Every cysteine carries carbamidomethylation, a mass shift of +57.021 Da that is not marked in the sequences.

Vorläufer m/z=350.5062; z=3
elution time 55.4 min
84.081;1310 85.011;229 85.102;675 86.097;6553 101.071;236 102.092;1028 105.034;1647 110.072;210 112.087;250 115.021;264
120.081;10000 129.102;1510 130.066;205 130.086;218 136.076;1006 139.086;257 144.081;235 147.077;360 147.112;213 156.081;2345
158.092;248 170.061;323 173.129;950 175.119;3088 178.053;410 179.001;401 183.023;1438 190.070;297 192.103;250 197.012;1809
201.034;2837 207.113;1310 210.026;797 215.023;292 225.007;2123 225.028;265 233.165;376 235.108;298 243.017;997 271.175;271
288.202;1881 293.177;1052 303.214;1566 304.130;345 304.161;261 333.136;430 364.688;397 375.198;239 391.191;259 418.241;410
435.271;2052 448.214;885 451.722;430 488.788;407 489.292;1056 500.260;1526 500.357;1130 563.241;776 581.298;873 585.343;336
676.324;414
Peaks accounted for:
imm K-NH3: 84.081
imm R-NH3: 112.087
imm F: 120.081
imm Y: 136.076
y1-NH3: 158.092
y1: 175.119
a2: 207.113
b2: 235.108
y2: 303.214
b3-H2O: 304.130
y5^2+: 364.688
y3: 418.241
y7^2+: 451.722
y4: 581.298
Proposed peptides:
  FSSFYDKR - confident, 99%
Monoisotopic mass: 1048.4978 Da; Explained intensity: 34%; Cleavages seen: 7 of 7; Observed mass: 1048.497 Da; Stretches of unproven order: none

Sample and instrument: Organism: Arabidopsis thaliana. Sample details: strain: Col-0; material: flower buds. Enzymatic digestion was performed using trypsin. The measurements were made on Q Exactive.